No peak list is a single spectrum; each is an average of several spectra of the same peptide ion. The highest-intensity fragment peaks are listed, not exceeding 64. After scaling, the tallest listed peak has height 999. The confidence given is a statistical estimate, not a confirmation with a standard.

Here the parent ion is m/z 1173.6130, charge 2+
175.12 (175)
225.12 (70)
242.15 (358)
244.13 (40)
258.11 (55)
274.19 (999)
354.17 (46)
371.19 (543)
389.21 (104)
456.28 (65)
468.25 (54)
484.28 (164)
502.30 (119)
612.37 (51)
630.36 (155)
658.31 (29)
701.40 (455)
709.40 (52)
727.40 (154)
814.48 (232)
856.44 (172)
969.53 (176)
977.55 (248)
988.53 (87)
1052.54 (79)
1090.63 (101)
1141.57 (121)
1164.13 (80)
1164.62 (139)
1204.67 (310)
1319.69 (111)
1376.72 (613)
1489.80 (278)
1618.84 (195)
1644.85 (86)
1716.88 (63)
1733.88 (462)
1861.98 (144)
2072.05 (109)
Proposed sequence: LQELKDELGDN[+0.9840]LYIAQLDVR
Match probability: 0.99
Next best: none found
Intensity explained: 66%
Cleavages seen: 17 of 19
Source protein: NADP-dependent 3-hydroxy acid dehydrogenase YdfG (ydfG, P39831)
Location: 37-56
Residues the ladder does not order: L1-Q2, G9-D10
Matched peaks:
| m/z | ion |
|---|---|
| 175.12 | y1 |
| 225.12 | b2-NH3 |
| 242.15 | b2 |
| 244.13 | int KD |
| 258.11 | int QE |
| 274.19 | y2 |
| 354.17 | b3-NH3 |
| 371.19 | b3 |
| 389.21 | y3 |
| 456.28 | a4 |
| 484.28 | b4 |
| 502.30 | y4 |
| 612.37 | b5 |
| 630.36 | y5 |
| 701.40 | y6 |
| 709.40 | b6-H2O |
| 727.40 | b6 |
| 814.48 | y7 |
| 856.44 | b7 |
| 969.53 | b8 |
| 977.55 | y8 |
| 988.53 | y17++ |
| 1090.63 | y9 |
| 1141.57 | b10 |
| 1164.62 | parent-H2O++ |
| 1716.88 | b15 |

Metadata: The sample derives from Escherichia coli. MS/MS fragmentation: HCD.